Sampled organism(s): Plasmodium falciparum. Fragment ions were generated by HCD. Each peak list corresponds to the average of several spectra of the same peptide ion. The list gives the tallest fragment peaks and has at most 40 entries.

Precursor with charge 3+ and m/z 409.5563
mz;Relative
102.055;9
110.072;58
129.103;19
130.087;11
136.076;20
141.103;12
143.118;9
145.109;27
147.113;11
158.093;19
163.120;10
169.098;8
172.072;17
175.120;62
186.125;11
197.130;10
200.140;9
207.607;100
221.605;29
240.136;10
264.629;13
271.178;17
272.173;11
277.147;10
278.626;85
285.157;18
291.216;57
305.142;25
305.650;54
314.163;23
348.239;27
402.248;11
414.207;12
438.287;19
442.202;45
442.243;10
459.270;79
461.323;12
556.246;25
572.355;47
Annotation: 175.120 [y1 +R] | 402.248 [y3 +NI] | 459.270 [y4 +G] | 572.355 [y5 +I] | 305.142 [b1 +[iTRAQ4plex]-C[Carbamidomethyl]] | 442.202 [b2 +H] | 221.605 [b2^2+] | 556.246 [b3 +N] | 278.626 [b3^2+] | 158.093 [y1-NH3] | 271.178 [y2-NH3] | 442.243 [y4-NH3] | 277.147 [a1] | 414.207 [a2] | 172.072 [internal GN] | 285.157 [internal IGN] | 110.072 [Imm-H] | 145.109 [intact tag]
Proposed peptide: [iTRAQ4plex]-C[Carbamidomethyl]HNVIGNIR
Conf.: confident
Other contenders: none
Modified residues: an iTRAQ 4-plex tag on the N-terminus and carbamidomethylation on C1
Calculated monoisotopic mass: 1225.6472 Da
Explained intensity: 56%
Bond coverage: 7 of 8
Source protein: High molecular weight rhoptry protein 2 (RhopH2, C0H571)
Order taken from the database: N7-I8